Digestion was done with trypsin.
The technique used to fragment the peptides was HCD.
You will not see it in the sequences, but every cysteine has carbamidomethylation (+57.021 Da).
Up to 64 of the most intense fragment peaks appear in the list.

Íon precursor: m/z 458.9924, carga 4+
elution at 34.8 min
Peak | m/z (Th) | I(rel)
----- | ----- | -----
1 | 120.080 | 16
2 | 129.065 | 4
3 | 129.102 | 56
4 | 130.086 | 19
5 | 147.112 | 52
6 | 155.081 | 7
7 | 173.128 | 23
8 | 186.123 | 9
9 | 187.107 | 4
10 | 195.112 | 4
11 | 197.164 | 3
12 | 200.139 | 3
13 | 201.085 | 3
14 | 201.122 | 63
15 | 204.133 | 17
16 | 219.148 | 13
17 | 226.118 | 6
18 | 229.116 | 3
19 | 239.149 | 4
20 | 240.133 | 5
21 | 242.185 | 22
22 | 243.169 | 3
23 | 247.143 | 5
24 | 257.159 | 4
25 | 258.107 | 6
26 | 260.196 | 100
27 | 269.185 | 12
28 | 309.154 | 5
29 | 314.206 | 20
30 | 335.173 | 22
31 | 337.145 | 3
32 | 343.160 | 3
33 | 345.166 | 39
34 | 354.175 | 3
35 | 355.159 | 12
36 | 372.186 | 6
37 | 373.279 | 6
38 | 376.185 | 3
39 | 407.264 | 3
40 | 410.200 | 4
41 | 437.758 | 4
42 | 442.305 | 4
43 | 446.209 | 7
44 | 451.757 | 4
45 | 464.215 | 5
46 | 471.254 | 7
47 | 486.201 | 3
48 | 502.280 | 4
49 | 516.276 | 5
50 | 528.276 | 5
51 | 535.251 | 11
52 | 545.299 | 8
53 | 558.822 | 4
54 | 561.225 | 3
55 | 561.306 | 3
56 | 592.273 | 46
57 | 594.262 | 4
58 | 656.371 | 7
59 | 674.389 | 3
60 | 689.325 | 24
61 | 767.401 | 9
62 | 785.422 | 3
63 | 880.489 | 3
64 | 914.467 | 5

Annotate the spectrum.
mz,ion
147.112,y(1)
204.133,y(2)
335.173,y(3)
464.215,y(4)
535.251,y(5)
592.273,y(6)
689.325,y(7)
345.166,y(7)²⁺
257.159,b(2)
372.186,b(3)
471.254,b(4)
528.276,b(5)
656.371,b(6)
451.757,b(8)²⁺
516.276,b(9)²⁺
129.102,y(1)-H2O
130.086,y(1)-NH3
186.123,y(2)-H2O
187.107,y(2)-NH3
446.209,y(4)-H2O
239.149,b(2)-H2O
240.133,b(2)-NH3
120.080,b(2)-H2O²⁺
354.175,b(3)-H2O
355.159,b(3)-NH3
785.422,b(7)-H2O
129.065,GA internal
155.081,PG internal
201.085,AE internal
201.122,VE-CO internal
219.148,FV-CO internal
226.118,PGA internal
229.116,VE internal
247.143,FV internal
258.107,GAE internal
343.160,QDV internal
376.185,FVE internal
486.201,PGAEM internal

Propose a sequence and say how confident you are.
#1 KQDVGKFVELPGAEMGK 0.99

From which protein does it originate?
Bifunctional glutamate/proline--tRNA ligase (EPRS1, P07814), residues 181 to 197.

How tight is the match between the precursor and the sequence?
Error -5.3 ppm vs. calculated m/z 458.9948.

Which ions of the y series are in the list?
y1, y2, y3, y4, y5, y6 and y7.